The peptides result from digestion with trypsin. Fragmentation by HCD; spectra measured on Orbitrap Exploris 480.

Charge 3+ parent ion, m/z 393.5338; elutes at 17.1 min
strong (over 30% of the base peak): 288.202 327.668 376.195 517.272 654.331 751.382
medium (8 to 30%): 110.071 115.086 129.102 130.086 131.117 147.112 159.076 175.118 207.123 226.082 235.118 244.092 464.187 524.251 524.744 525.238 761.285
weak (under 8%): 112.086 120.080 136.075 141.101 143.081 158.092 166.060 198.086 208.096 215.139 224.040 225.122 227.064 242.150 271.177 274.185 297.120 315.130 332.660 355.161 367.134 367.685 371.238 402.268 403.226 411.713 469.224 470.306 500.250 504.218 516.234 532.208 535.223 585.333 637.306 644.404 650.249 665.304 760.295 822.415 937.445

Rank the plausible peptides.
  LQDAPHNDLR, 0.99

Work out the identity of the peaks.
110.071 immonium H, 112.086 immonium R-17, 158.092 y1-17, 175.118 y1, 207.123 int. PH-28, 225.122 b2-17, 235.118 int. PH, 242.150 b2, 244.092 int. QD, 271.177 y2-17, 288.202 y2, 315.130 int. QDA, 327.668 y5^2, 367.134 int. HND, 367.685 y6-17^2, 376.195 y6^2, 403.226 y3, 411.713 y7^2, 464.187 int. PHND, 469.224 y8^2, 517.272 y4, 524.251 y9-18^2, 524.744 y9-17^2, 637.306 y5-17, 654.331 y5, 751.382 y6, 822.415 y7, 937.445 y8

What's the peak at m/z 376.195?
The ion y6^2 gives the peak at m/z 376.195; it corresponds to the last 6 residues (PHNDLR), charge 2+.

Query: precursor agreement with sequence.
We calculate m/z 393.5353, so the error is -3.7 ppm.